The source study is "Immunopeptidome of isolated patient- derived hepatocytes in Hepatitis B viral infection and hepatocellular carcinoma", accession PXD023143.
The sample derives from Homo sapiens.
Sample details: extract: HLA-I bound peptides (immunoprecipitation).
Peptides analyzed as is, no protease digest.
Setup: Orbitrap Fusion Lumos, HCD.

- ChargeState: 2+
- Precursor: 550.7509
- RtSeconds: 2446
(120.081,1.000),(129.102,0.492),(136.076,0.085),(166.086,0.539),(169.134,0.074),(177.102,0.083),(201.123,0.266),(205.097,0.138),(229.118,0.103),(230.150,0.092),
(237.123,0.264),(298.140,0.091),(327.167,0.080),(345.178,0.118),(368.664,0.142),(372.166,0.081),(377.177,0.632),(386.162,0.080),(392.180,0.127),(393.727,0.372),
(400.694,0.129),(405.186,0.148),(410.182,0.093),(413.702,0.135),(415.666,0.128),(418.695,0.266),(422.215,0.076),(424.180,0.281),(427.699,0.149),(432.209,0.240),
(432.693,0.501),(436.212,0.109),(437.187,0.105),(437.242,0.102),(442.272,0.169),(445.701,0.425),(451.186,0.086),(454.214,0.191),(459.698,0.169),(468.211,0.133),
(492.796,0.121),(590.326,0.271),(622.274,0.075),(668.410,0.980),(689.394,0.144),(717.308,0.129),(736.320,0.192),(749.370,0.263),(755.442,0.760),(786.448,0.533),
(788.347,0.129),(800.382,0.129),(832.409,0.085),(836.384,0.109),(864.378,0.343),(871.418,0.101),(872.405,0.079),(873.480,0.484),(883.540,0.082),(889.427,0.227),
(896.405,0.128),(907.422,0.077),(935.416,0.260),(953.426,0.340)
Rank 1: FGM[+15.9949]NRNQAF (almost certain, 99%)
Elemental formula: C47H69N15O14S; Calculated monoisotopic mass: 1099.4869 Da; Precursor mass error: +0.3 ppm; Backbone bonds with an ion: 7 of 8; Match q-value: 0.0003; Protein match: CCR4-NOT transcription complex subunit 2 (CNOT2, Q9NZN8); Position in protein: 194-202
Identified fragments: y(1)+ at 166.086; y(2)+ at 237.123; y(6)+ at 749.370; y(7)+ at 896.405; y(8)+ at 953.426; b(2)+ at 205.097; b(5)+ at 622.274; b(6)+ at 736.320; b(6)++ at 368.664; b(7)+ at 864.378; b(7)++ at 432.693; b(8)+ at 935.416; b(8)++ at 468.211; y(7)-CH4SO+ at 832.409; y(8)-CH4SO+ at 889.427; b(7)-CH4SO+ at 800.382; b(7)-NH3++ at 424.180; b(8)-CH4SO+ at 871.418; b(8)-NH3++ at 459.698; a(2)+ at 177.102; a(7)+ at 836.384; a(8)+ at 907.422; imm. F at 120.081